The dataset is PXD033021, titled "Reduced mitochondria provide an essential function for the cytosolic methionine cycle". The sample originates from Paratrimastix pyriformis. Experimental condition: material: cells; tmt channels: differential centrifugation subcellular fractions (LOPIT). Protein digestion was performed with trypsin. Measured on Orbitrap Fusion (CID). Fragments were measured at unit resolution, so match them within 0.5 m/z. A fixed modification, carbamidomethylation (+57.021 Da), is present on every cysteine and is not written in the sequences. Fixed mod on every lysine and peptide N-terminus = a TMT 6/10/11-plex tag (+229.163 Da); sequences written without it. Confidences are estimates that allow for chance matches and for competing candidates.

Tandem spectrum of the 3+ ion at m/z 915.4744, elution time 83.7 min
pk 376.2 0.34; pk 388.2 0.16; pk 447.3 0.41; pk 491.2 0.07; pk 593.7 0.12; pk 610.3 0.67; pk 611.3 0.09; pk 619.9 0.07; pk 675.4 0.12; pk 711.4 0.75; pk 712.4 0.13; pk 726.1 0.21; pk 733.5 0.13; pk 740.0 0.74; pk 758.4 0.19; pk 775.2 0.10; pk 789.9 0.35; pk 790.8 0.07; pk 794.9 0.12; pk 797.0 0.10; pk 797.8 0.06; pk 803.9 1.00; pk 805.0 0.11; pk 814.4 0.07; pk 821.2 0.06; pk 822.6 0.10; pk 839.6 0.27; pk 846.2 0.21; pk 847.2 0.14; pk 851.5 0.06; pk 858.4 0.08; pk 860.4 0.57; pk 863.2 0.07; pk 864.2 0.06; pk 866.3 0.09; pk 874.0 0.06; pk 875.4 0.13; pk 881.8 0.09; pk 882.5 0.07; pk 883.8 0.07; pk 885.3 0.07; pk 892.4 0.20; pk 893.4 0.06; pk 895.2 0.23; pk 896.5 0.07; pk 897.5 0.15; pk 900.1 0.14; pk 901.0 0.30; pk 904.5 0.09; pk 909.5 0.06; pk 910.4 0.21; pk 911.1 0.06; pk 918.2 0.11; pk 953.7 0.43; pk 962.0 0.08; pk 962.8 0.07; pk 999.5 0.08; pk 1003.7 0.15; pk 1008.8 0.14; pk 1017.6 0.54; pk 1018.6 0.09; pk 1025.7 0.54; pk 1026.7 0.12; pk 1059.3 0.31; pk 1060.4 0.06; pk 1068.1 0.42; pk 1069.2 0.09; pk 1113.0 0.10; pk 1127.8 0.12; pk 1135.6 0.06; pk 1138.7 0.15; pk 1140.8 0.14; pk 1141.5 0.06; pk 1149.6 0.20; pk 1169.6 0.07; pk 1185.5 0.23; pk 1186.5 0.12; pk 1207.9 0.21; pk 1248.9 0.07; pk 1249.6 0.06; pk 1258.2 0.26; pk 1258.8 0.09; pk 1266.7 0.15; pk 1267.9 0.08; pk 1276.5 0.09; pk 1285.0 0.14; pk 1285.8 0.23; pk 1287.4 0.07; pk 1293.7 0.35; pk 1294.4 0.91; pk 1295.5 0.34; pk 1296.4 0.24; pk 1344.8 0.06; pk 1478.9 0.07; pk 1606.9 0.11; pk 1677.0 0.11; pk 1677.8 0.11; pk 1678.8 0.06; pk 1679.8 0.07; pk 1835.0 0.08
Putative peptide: TCAGRPGSLGYEQIDAQTYAK, probability 99%
Chemical formula: C113[13C]8H192N30[15N]2O38S; Monoisotopic mass: 2743.4005 Da; Precursor error: +0.3 ppm; Explained intensity: 55%; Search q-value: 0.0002; Taxon: Paratrimastix pyriformis; Residues the ladder does not order: A3-R5, P6-G10
Fragment annotation:
  376.2 y1
  388.2 b5(2+)
  447.3 y2
  491.2 b2
  593.7 b10(2+)
  610.3 y3
  611.3 y3 13C
  675.4 b11(2+)
  711.4 y4
  712.4 y4 13C
  740.0 b12(2+)
  758.4 b5-NH3
  794.9 b13-H2O(2+)
  803.9 b13(2+)
  839.6 y5
  851.5 b14-H2O(2+)
  860.4 b14(2+)
  892.4 y6-H2O
  893.4 y6-H2O 13C
  910.4 y6
  918.2 b15(2+)
  953.7 b16(2+)
  999.5 b8-NH3
  1017.6 b17(2+)
  1025.7 y7
  1026.7 y7 13C
  1068.1 b18(2+)
  1127.8 y19(2+)
  1138.7 y8
  1140.8 b19-H2O(2+)
  1149.6 b19(2+)
  1169.6 b10-NH3
  1185.5 b20(2+)
  1207.9 y20(2+)
  1249.6 y9-NH3
  1266.7 y9
  1267.9 y9 13C
  1478.9 b12
  1606.9 b13
  1835.0 b15